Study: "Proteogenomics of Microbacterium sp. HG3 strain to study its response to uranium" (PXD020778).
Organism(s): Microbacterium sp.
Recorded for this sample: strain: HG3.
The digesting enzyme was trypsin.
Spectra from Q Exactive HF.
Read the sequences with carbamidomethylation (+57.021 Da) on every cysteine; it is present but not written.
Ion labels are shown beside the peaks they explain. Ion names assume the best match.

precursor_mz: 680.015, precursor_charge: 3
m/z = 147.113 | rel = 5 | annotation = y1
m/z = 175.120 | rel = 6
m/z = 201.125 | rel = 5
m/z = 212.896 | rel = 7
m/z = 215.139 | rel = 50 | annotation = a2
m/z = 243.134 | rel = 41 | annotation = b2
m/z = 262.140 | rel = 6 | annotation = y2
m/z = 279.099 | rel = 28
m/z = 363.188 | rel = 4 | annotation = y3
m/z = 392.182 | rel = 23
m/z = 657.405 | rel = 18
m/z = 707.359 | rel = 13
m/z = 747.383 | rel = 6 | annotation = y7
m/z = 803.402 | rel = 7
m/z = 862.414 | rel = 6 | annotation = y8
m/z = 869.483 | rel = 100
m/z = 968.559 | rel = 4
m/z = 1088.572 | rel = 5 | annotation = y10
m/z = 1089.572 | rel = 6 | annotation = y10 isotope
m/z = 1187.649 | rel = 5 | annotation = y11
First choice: LEEPTSGHVIIDGVDLTDK (0.90)
Modifications: none; Formula: C88H144N22O33; Monoisotopic mass: 2037.0266 Da; Backbone bonds with an ion: 8 of 18; Observed mass: 2037.023 Da; Order not fixed by the main ion series: L1-E2, E3-H8, G13-L16
Probable co-eluting peptide: YDIVPDANVVVR (2+, m/z 680.37): 175.12 = y1; 279.10 = b2; 392.18 = b3; 657.41 = y6; 869.48 = y8; 968.56 = y9